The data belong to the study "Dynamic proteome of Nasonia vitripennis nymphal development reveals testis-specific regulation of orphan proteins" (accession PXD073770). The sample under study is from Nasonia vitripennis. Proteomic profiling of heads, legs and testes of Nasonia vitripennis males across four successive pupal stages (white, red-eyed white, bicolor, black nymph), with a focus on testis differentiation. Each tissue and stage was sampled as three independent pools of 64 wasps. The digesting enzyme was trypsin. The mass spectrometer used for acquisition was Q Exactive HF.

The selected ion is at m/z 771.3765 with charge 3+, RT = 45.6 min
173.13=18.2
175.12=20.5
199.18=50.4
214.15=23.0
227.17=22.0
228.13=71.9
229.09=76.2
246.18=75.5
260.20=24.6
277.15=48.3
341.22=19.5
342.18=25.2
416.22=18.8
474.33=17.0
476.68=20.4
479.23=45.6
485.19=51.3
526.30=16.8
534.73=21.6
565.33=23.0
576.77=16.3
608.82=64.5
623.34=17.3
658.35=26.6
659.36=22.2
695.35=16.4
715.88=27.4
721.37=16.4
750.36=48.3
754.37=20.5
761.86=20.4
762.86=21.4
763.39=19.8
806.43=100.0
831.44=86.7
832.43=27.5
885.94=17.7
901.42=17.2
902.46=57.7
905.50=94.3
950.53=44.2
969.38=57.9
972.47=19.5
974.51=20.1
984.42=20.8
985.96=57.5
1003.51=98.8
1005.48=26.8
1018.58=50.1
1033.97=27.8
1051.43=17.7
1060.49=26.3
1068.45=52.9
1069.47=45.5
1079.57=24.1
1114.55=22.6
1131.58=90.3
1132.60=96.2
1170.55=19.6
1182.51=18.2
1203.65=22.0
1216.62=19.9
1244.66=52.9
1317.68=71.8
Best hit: NNLHM[Oxidation]NDNVLQTAHEYGVVK
Estimated confidence: very strong
Modified residues: oxidation on M5 | Calculated mass: 2311.1015 Da | Precursor error: +2.7 ppm | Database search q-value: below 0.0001 | Observed mass: 2311.108 Da | Order not fixed by the main ion series: M5-N8, H14-E15, Y16-G17, V19-K20
Annotated peaks: 1003.51 -> y9, 1131.58 -> y10, 831.44 -> y7, 229.09 -> b2, 246.18 -> y2, 228.13 -> int(NL), 969.38 -> b8, 902.46 -> y8, 985.96 -> y17++, 1244.66 -> y11, 1068.45 -> b9, 485.19 -> b8++, 479.23 -> b4, 1033.97 -> b18++, 342.18 -> b3, 565.33 -> y5, 1114.55 -> y10-NH3, 534.73 -> b9++, 984.42 -> b17++, 476.68 -> b8-NH3++, 341.22 -> int(VLQ), 416.22 -> y7++, 173.13 -> y3++, 1051.43 -> b9-NH3